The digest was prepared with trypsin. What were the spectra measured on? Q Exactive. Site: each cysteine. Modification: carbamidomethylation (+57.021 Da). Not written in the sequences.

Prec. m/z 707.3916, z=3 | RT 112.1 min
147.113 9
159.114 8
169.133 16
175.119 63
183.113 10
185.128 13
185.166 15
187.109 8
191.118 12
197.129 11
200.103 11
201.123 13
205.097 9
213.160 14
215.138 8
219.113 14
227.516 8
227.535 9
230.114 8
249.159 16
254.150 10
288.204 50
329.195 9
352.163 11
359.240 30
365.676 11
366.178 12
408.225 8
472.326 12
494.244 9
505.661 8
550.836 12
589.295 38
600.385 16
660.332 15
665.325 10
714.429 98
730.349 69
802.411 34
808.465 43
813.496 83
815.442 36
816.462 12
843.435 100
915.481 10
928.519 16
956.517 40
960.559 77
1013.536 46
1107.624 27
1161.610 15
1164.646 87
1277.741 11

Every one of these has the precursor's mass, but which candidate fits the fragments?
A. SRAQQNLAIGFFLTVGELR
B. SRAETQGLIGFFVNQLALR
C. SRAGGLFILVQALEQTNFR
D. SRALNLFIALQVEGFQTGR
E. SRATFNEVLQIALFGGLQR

SRAETQGLIGFFVNQLALR, option B.

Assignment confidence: secure, 99%
Marked peaks: b8 at 843.44 | y6 at 714.43 | y10 at 1164.65 | y7 at 813.50 | y8 at 960.56 | b7 at 730.35 | y1 at 175.12 | y2 at 288.20 | b10 at 1013.54 | b9 at 956.52 | a8 at 815.44 | y3 at 359.24 | y9 at 1107.62 | a9 at 928.52 | y5 at 600.39 | int LA at 185.13 | y4 at 472.33 | y11 at 1277.74 | b7++ at 365.68 | int GFF at 352.16 | int GF at 205.10 | int TQ at 230.11